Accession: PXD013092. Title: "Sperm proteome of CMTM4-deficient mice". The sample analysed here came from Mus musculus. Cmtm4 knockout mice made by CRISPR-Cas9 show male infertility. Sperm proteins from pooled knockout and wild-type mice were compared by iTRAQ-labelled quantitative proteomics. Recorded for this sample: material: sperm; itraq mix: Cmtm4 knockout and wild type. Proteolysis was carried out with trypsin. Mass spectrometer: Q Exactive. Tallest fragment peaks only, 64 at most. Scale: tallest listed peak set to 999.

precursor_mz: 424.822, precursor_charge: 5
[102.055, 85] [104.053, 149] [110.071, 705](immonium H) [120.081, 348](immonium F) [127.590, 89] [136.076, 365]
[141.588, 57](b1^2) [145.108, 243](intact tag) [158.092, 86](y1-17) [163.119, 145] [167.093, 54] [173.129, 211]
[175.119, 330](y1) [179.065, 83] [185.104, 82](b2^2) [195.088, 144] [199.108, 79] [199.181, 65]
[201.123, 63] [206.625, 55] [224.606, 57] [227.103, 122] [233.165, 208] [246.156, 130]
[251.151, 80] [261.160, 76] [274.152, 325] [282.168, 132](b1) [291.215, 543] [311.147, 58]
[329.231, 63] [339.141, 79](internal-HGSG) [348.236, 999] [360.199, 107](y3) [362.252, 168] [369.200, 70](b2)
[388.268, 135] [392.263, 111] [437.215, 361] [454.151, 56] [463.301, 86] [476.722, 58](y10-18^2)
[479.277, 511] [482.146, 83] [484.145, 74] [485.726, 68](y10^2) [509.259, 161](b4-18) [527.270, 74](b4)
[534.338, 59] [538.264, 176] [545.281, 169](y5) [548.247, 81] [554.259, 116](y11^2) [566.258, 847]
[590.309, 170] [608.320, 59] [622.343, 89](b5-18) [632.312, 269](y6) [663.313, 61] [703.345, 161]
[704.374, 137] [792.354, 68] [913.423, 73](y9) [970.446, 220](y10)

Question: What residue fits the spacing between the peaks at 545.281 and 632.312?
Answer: Between the peaks lies a gap of 87.031, matching serine (S), for which the residue mass is 87.032.

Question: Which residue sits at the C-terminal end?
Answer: That is arginine (R).

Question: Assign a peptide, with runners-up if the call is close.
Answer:
#1 [iTRAQ4plex]-HSASLIFLHGSGHSGQGQR, probability 0.99

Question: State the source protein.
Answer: Lysophospholipase-like protein 1 (Lyplal1, Q3UFF7), residues 21 to 39.